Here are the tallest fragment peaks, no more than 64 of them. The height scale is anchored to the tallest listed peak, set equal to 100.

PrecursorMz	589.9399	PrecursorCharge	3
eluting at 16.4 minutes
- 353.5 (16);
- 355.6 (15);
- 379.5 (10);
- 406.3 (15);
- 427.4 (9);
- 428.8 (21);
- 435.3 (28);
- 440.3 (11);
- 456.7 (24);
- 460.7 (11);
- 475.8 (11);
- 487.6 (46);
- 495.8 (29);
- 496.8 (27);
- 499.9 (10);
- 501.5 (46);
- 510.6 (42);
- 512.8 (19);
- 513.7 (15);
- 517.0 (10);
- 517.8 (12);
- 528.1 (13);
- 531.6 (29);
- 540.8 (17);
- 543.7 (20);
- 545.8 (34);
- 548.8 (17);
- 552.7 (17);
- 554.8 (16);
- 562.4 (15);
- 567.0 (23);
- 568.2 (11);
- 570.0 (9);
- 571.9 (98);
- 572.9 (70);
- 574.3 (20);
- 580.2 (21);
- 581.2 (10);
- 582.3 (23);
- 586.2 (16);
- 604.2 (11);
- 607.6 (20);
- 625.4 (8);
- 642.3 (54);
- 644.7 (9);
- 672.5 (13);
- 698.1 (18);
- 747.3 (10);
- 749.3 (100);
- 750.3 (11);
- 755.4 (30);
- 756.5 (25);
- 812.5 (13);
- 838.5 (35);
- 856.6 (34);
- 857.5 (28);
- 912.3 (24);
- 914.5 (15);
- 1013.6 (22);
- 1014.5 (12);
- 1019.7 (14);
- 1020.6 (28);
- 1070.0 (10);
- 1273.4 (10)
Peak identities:
  435.3 y3+
  586.2 y4+
  749.3 y5+
  912.3 y6+
  456.7 y6++
  1013.6 y7+
  642.3 b5+
  755.4 b6+
  856.6 b7+
  428.8 b7++
  1019.7 b8+
  510.6 b8++
  747.3 b11++
  625.4 b5-NH3+
  838.5 b7-H2O+
  501.5 b8-H2O++
  750.3 y5+ isotope
  1014.5 y7+ isotope
Top hit: LRENELTYYC(triox)C(cam)KK
Confidence in the match: 90%
Lower-ranked matches: nothing close
PTMs: trioxidation on C10 and carbamidomethylation on C11
Theoretical neutral mass: 1766.7968 Da
Cleavages seen: 7 of 12
From protein: CD59 glycoprotein (CD59, P13987)
Stretches of unproven order: L1-E5

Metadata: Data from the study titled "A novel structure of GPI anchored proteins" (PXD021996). Organism: Homo sapiens. The digestion used trypsin. The data come from LTQ Orbitrap Velos. Fragments were measured at unit resolution, so match them within 0.5 m/z.